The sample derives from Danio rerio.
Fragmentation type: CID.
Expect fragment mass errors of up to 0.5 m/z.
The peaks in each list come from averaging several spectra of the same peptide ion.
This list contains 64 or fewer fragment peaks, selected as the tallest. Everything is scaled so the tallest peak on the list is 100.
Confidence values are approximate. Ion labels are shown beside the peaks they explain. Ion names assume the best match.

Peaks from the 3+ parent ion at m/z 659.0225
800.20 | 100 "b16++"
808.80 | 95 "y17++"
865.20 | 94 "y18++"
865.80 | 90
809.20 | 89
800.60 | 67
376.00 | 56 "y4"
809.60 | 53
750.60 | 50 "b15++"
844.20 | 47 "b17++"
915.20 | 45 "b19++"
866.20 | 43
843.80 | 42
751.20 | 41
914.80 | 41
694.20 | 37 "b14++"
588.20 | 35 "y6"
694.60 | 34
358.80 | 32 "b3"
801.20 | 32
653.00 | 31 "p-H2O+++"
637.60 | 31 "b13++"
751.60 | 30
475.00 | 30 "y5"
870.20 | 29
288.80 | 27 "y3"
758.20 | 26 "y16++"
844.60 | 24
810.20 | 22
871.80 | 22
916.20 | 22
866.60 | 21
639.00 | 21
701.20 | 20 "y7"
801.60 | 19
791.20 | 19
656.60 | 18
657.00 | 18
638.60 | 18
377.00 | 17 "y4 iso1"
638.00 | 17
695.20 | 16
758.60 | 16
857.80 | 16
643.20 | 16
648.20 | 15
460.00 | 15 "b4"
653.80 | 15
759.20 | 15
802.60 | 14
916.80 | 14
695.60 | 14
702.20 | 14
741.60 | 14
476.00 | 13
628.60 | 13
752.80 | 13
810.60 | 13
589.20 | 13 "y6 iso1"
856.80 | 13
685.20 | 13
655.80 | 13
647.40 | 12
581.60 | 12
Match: NMITGTSQADAALLIVSAAK [90%]
Elemental formula: C84H147N23O29S
Bonds covered: 9 of 19
Residues whose order the peaks leave open: N1-M2, G5-L13